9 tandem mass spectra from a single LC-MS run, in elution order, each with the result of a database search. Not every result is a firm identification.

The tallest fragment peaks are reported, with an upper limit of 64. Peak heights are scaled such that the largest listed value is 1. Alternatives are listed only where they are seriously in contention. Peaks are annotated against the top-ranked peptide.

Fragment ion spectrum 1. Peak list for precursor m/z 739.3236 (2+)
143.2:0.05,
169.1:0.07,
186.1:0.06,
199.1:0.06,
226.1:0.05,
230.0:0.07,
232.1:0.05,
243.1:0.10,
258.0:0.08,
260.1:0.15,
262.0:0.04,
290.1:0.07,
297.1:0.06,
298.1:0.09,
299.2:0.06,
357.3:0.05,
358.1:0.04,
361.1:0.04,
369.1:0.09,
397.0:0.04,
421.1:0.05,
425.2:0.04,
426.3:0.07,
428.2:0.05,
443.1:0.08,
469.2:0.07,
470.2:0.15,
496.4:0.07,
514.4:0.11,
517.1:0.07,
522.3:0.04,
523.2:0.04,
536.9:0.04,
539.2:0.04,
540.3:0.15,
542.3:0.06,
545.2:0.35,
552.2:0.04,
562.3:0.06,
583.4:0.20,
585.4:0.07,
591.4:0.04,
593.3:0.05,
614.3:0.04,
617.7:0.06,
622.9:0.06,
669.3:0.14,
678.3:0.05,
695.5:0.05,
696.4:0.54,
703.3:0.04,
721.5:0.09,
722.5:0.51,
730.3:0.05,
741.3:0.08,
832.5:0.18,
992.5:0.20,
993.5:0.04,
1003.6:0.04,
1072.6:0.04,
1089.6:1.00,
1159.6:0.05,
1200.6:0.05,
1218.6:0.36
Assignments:
299.2: y2 +NR[Label:13C(6)15N(4)]
540.3: y4 +QL
669.3: y5 +E
832.5: y6 +Y
992.5: y7 +C[Carbamidomethyl]
1089.6: y8 +P
545.2: y8++
1218.6: y9 +E
260.1: b2 +VC[Carbamidomethyl]
522.3: y4-H2O
1200.6: y9-H2O
243.1: b2-NH3
232.1: a2
361.1: a3
730.3: parent-H2O++
993.5: y7 isotope
Possible peptides:
* VC[Carbamidomethyl]EPC[Carbamidomethyl]YEQLNR[Label:13C(6)15N(4)] [0.99]
Chemical formula: C54[13C]6H94N14[15N]4O21S2; Monoisotopic mass: 1476.6365 Da; Mass error: -2.6 ppm; Taxon: Homo sapiens

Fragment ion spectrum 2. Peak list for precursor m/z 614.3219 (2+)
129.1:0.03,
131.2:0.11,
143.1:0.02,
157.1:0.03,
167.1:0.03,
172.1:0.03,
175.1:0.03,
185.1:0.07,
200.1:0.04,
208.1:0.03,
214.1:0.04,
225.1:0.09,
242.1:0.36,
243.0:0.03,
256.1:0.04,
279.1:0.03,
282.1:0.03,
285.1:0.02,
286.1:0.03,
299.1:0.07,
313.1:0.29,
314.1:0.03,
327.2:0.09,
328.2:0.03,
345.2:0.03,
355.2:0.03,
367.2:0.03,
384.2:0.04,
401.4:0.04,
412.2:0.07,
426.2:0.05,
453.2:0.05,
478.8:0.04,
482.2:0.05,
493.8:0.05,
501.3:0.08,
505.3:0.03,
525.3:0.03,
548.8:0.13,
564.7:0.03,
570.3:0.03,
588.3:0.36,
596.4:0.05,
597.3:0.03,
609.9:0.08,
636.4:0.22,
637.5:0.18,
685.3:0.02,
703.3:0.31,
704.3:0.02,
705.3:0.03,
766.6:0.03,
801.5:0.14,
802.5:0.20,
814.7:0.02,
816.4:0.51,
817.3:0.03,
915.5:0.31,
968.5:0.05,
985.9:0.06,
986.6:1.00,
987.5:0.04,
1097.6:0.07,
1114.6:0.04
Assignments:
185.1: y1 +R[Label:13C(6)15N(4)]
345.2: y2 +C[Carbamidomethyl]
501.3: y4 +GV
588.3: y5 +S
703.3: y6 +D
816.4: y7 +I
915.5: y8 +V
986.6: y9 +A
493.8: y9++
1114.6: y10 +Q
242.1: b2 +IQ
313.1: b3 +A
412.2: b4 +V
167.1: y1-H2O
327.2: y2-H2O
426.2: y3-H2O
570.3: y5-H2O
685.3: y6-H2O
968.5: y9-H2O
1097.6: y10-NH3
548.8: y10-H2O++
225.1: b2-NH3
214.1: a2
285.1: a3
384.2: a4
704.3: y6 isotope
817.3: y7 isotope
987.5: y9 isotope
Possible peptides:
* IQAVIDSGVC[Carbamidomethyl]R[Label:13C(6)15N(4)] [0.99]
Chemical formula: C44[13C]6H88N12[15N]4O17S; Monoisotopic mass: 1226.6317 Da; Mass error: -2.0 ppm

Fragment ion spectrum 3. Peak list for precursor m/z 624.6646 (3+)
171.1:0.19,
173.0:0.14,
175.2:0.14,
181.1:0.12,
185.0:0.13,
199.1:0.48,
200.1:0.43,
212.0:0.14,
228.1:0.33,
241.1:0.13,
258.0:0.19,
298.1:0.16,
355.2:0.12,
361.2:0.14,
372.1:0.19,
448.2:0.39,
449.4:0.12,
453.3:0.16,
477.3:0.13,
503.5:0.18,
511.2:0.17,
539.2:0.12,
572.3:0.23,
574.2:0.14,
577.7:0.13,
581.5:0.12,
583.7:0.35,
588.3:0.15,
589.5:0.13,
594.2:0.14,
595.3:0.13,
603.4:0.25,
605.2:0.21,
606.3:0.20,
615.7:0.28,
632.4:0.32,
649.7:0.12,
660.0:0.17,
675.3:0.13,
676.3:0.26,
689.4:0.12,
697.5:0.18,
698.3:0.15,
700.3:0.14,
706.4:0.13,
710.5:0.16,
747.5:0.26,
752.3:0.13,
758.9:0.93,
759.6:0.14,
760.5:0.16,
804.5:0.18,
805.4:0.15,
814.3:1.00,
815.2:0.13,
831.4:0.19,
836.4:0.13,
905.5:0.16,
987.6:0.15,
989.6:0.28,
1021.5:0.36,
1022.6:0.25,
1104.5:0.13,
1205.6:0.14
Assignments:
175.2: y1 +R
632.4: y6
747.5: y7 +D
989.6: y9 +NK
1104.5: y10 +D
1205.6: y11 +T
603.4: y11++
660.0: y12++ +I
710.5: y13++ +T
758.9: y14++ +P
228.1: b2 +[Carbamidomethyl]-VA
453.3: b4 +QP
649.7: b12++
700.3: b13++ +T
Possible peptides:
* [Carbamidomethyl]-VAQPTITDNKDGTVTVR [0.60]
* another sequence or form [0.40]

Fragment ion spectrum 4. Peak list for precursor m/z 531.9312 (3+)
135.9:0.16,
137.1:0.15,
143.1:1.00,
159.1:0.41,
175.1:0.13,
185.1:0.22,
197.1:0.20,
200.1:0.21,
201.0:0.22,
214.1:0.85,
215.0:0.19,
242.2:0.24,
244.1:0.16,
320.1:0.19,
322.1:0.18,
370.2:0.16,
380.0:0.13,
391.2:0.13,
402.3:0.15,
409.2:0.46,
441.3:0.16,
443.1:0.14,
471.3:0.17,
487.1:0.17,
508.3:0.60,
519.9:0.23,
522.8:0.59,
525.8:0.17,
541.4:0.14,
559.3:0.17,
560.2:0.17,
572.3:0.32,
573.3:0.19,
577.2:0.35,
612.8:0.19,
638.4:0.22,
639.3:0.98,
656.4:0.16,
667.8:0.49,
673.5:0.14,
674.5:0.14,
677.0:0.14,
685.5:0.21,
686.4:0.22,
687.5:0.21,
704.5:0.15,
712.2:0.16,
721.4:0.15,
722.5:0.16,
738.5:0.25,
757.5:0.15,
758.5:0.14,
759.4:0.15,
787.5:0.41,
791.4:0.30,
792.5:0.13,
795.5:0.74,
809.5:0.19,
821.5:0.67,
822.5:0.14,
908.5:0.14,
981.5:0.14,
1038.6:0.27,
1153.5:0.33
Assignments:
322.1: y2 +HR[Label:13C(6)15N(4)]
409.2: y3 +S
508.3: y4 +V
639.3: y5 +M
320.1: y5++
738.5: y6 +V
795.5: y7 +G
981.5: y8 +W
1038.6: y9 +G
519.9: y9++
577.2: y10++ +N
721.4: y6-NH3
185.1: y1 or b2
391.2: y3-H2O or b7-H2O++
159.1: imm. W
Possible peptides:
* LAQENGWGVMVSHR[Label:13C(6)15N(4)] [0.99]
Chemical formula: C62[13C]6H106N18[15N]4O20S; Monoisotopic mass: 1592.7757 Da; Mass error: -2.5 ppm; Taxon: Homo sapiens

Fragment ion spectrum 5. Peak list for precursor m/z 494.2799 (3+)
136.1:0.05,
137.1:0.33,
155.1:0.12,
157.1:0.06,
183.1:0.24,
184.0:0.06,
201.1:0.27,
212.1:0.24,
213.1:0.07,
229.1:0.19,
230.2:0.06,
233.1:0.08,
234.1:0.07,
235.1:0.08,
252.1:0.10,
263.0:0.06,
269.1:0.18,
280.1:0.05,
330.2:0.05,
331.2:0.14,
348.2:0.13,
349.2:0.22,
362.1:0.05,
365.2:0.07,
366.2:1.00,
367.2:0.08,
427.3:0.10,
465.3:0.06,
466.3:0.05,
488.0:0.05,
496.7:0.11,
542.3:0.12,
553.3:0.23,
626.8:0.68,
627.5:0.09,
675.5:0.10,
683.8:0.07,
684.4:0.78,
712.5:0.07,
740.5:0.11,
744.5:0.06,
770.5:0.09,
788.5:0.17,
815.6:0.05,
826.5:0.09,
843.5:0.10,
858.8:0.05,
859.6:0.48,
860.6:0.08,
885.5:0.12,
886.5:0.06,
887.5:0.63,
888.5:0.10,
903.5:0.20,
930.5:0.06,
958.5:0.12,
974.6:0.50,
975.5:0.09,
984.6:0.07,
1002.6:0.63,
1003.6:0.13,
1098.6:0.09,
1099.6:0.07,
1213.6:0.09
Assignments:
155.1: y1 +K[Label:13C(6)15N(2)]
269.1: y2 +N
366.2: y3 +P
465.3: y4 +V
233.1: y4++
365.2: y6++ +YT
826.5: y7 +P
496.7: y8++ +R[Label:13C(6)15N(4)]
553.3: y9++ +L
626.8: y10++ +F
684.4: y11++ +D
229.1: b2 +LD
137.1: y1-H2O
252.1: y2-NH3
349.2: y3-NH3
675.5: y11-H2O++
201.1: a2
348.2: a3 or y3-H2O
136.1: imm. Y
367.2: y3 isotope
Possible peptides:
* LDFLR[Label:13C(6)15N(4)]PYTVPNK[Label:13C(6)15N(2)] [0.99]
Chemical formula: C57[13C]12H107N11[15N]6O18; Monoisotopic mass: 1479.8205 Da; Mass error: -1.8 ppm; Taxon: Homo sapiens

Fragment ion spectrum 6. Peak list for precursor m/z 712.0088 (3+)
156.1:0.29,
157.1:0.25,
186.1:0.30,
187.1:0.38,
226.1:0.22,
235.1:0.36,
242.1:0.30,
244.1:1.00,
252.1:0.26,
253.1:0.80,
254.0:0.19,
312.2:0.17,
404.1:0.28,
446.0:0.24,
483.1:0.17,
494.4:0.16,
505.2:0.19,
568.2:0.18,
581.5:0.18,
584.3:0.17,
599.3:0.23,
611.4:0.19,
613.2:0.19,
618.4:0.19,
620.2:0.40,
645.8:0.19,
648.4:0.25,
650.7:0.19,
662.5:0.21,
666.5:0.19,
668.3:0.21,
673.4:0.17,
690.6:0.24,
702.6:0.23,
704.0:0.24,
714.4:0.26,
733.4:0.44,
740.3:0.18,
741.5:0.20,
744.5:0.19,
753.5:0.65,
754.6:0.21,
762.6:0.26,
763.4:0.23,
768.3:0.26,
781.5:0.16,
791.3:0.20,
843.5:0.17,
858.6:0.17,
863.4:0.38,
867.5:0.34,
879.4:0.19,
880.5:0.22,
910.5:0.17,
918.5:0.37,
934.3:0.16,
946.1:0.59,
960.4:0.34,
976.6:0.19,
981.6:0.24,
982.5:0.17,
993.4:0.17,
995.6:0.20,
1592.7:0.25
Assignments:
244.1: y2 +PK
863.4: y7
976.6: y8 +I
768.3: y12++
918.5: y15++ +GDE
650.7: y16+++ +I
186.1: b1 +[Carbamidomethyl]-K
910.5: b7
744.5: b12++
946.1: b15++ +C[Carbamidomethyl]KD
226.1: y2-H2O
993.4: b8-H2O
879.4: b14-H2O++
Possible peptides:
* [Carbamidomethyl]-KIGDEYFTFITDC[Carbamidomethyl]KDPK [0.50]
* K[Carbamidomethyl]IGDEYFTFITDC[Carbamidomethyl]KDPK [0.20]
* another sequence or form [0.30]
Too few site-determining ions to place the modification firmly.

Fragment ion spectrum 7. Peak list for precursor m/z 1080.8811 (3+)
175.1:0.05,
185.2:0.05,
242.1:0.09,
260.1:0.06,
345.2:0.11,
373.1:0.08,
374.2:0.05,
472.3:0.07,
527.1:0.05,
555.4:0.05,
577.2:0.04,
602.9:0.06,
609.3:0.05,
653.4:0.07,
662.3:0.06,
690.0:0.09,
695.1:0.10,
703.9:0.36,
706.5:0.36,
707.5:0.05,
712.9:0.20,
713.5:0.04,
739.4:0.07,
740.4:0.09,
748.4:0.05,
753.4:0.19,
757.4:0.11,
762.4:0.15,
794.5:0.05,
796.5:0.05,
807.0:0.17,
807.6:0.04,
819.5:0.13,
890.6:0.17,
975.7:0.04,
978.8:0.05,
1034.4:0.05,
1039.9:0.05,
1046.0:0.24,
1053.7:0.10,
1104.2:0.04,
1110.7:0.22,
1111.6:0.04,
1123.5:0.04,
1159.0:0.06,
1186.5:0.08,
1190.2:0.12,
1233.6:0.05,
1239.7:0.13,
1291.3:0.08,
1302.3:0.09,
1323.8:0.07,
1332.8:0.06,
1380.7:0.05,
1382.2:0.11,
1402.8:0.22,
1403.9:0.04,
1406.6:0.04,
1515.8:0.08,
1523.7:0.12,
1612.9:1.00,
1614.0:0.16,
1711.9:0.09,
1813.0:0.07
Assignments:
609.3: y5
706.5: y6 +P
819.5: y7 +L
890.6: y8 +A
1053.7: y9 +Y
1110.7: y10 +G
1239.7: y11 +E
1402.8: y12 +Y
1515.8: y13 +I
1612.9: y14 +P
807.0: y14++
1711.9: y15 +V
1813.0: y16 +T
975.7: y17++ +H
1104.2: y20++ +GVT
1190.2: y22++ +GD
1233.6: y23++ +S
1291.3: y24++ +D
260.1: b3 +TTG
373.1: b4 +I
1034.4: b10
185.2: b2-H2O
242.1: b3-H2O
757.4: b7-H2O
707.5: y6 isotope
1111.6: y10 isotope
1403.9: y12 isotope
1614.0: y14 isotope
Possible peptides:
* TTGIVM[Carbamidomethyl]DSGDGVTHTVPIYEGYALPHAILR [0.50]
* TTGIVMD[Carbamidomethyl]SGDGVTHTVPIYEGYALPHAILR [0.15]
* another sequence or form [0.35]
Too few site-determining ions to place the modification firmly.

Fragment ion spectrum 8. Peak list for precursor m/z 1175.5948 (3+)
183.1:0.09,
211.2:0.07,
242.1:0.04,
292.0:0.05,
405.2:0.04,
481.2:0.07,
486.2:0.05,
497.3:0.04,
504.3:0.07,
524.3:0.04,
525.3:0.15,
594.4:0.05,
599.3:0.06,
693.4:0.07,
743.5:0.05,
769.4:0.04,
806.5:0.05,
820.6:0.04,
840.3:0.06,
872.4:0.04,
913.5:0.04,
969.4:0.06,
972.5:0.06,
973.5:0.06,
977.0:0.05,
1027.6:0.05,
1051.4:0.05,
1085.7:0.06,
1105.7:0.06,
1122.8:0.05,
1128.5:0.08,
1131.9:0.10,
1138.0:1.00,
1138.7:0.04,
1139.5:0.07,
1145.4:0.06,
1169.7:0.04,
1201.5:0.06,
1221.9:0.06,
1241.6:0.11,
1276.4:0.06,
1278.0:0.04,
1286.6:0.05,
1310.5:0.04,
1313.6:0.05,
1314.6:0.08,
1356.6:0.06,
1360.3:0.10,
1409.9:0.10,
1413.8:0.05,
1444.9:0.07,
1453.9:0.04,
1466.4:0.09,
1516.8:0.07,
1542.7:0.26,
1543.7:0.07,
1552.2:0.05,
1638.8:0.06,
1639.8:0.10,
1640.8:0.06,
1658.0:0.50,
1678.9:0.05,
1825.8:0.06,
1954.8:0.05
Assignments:
525.3: y5
769.4: y7 +ED
1027.6: y9 +EE
1128.5: y10 +T
1241.6: y11 +L
1356.6: y12 +D
743.5: y13++ +E
1542.7: y14 +G
1678.9: y15 +K[Label:13C(6)15N(2)]
1825.8: y16 +F
913.5: y16++
1051.4: y18++ +FE
1286.6: y22++
1360.3: y23++ +F
1409.9: y24++ +V
1466.4: y25++ +L
1516.8: y26++ +T
1658.0: y29++ +PNA
1138.0: y30+++ +P
211.2: b2 +IP
594.4: b6
806.5: b8 +LV
1131.9: y30-H2O+++
405.2: b4-NH3
183.1: a2
1543.7: y14 isotope
Possible peptides:
* IPPNATLVFEVELFEFK[Label:13C(6)15N(2)]GEDLTEEEDGGIIR[Label:13C(6)15N(4)] [0.99]
Chemical formula: C147[13C]12H244N30[15N]6O53; Monoisotopic mass: 3523.7729 Da; Mass error: -2.9 ppm; Taxon: Homo sapiens

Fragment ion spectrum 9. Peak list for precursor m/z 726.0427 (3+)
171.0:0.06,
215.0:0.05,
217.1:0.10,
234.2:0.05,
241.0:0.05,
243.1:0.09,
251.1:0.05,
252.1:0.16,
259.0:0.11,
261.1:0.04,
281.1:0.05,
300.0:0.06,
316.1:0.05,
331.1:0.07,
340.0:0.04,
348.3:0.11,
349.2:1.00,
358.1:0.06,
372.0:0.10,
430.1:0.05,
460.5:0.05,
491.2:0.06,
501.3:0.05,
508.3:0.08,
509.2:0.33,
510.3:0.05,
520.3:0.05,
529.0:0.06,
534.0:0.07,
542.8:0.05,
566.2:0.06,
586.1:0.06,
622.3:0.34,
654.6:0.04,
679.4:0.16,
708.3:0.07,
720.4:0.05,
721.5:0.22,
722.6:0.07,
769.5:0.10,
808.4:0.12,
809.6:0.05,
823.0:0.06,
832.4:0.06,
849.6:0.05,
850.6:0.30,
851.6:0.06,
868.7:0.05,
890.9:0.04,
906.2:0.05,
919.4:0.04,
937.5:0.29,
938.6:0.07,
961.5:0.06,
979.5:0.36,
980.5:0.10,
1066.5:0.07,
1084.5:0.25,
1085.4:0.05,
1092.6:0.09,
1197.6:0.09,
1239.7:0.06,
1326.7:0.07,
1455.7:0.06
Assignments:
252.1: y2 +PK[Label:13C(6)15N(2)]
349.2: y3 +P
509.2: y4 +C[Carbamidomethyl]
622.3: y5 +L
721.5: y6 +V
850.6: y7 +E
979.5: y8 +E
1092.6: y9 +L
1239.7: y10 +F
217.1: b2 +TD
316.1: b3 +V
430.1: b4 +N
566.2: b5 +K[Label:13C(6)15N(2)]
679.4: b6 +I
808.4: b7 +E
937.5: b8 +E
1084.5: b9 +F
542.8: b9++
1197.6: b10 +L
1326.7: b11 +E
1455.7: b12 +E
234.2: y2-H2O
491.2: y4-H2O
832.4: y7-H2O
961.5: y8-H2O
919.4: b8-H2O
510.3: y4 isotope
722.6: y6 isotope
809.6: b7 isotope
851.6: y7 isotope
938.6: b8 isotope
1085.4: b9 isotope
Possible peptides:
* TDVNK[Label:13C(6)15N(2)]IEEFLEEVLC[Carbamidomethyl]PPK[Label:13C(6)15N(2)] [0.99]
Chemical formula: C84[13C]12H154N18[15N]4O32S; Monoisotopic mass: 2175.1104 Da; Mass error: -1.9 ppm; Taxon: Homo sapiens

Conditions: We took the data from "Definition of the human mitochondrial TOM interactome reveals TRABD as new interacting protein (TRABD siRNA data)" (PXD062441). Material from Homo sapiens was analysed. Experimental condition: strain: HEK293 Flp-In T-REx; material: whole cell lysate; medium: SILAC DMEM high glucose with 10% dialyzed FBS; time: 72 h after siRNA transfection; silac mix: TRABD siRNA versus non-targeting siRNA. The peptides come from proteins digested with trypsin. Mass spectrometer: Orbitrap Ascend. Fragmentation method: HCD. The fragment scans are low resolution (about ±0.5 m/z).